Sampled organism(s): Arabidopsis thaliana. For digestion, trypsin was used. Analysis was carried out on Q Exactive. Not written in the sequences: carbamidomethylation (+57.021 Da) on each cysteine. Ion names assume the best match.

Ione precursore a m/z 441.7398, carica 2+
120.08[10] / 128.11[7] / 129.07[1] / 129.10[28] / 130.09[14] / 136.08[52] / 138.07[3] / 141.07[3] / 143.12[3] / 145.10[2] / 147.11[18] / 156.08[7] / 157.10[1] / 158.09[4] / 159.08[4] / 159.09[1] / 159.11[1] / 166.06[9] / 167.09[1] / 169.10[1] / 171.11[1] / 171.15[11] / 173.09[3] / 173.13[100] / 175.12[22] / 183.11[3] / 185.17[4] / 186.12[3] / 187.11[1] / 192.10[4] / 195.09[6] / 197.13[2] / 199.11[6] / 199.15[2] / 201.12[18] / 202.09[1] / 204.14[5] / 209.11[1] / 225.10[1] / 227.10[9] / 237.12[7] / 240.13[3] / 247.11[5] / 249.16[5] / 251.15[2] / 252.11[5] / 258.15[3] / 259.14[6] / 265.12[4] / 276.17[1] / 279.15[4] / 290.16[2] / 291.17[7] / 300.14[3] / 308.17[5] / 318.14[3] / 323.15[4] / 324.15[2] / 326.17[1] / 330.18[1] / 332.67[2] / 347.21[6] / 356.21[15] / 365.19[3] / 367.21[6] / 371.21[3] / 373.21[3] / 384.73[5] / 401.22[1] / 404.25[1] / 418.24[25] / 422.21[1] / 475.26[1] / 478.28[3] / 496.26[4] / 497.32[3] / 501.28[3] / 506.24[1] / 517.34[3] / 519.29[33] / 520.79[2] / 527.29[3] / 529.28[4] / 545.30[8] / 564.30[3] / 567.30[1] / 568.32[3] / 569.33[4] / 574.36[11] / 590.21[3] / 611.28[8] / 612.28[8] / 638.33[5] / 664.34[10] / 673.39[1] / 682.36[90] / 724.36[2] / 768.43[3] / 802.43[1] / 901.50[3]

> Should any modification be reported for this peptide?
None to report.

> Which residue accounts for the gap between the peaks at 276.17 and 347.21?
The observed gap, 71.04, agrees with the residue mass of alanine (A), 71.04.

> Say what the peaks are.
- 175.12: y1 +R
- 276.17: y2 +T
- 347.21: y3 +A
- 418.24: y4 +A
- 519.29: y5 +T
- 682.36: y6 +Y
- 201.12: b2 +SI
- 158.09: y1-NH3
- 259.14: y2-NH3
- 330.18: y3-NH3
- 401.22: y4-NH3
- 501.28: y5-H2O
- 664.34: y6-H2O
- 332.67: y6-H2O^2+
- 183.11: b2-H2O
- 173.13: a2
- 145.10: internal TA-CO
- 173.09: internal TA
- 237.12: internal YT-CO
- 247.11: internal YT-H2O
- 265.12: internal YT
- 136.08: immonium Y

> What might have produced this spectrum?
SIYTAATR
Posterior probability: 99%

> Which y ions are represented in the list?
y1, y2, y3, y4, y5 and y6.

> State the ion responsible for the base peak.
m/z 173.13 is assigned as a2, that is, the first 2 residues (SI), charge 1+, minus CO.

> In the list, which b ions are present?
b2.

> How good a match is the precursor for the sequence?
The mass error is +4.9 ppm, as the calculated m/z is 441.7376.